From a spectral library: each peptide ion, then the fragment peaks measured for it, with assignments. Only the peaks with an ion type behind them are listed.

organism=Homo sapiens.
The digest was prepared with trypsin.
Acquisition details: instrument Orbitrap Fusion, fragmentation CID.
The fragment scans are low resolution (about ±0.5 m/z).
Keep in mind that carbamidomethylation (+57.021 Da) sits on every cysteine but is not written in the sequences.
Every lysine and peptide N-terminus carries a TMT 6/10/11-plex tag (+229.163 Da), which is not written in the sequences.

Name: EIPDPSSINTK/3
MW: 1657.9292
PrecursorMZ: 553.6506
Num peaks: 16
376.2 7 y1
377.3 1 y1 isotope
469.4 3 b7-H2O(2+)
477.3 4 y2
478.3 1 y2 isotope
525.9 20 b8-H2O(2+)
535.0 10 b8(2+)
547.8 100 precursor-H2O(3+)
573.3 3 y3-H2O
574.3 3 y3-NH3
591.4 16 y3
592.3 4 y3 isotope
684.4 3 b4
937.4 3 b7-H2O
938.4 1 b7-H2O isotope
955.4 2 b7
Probability: 0.99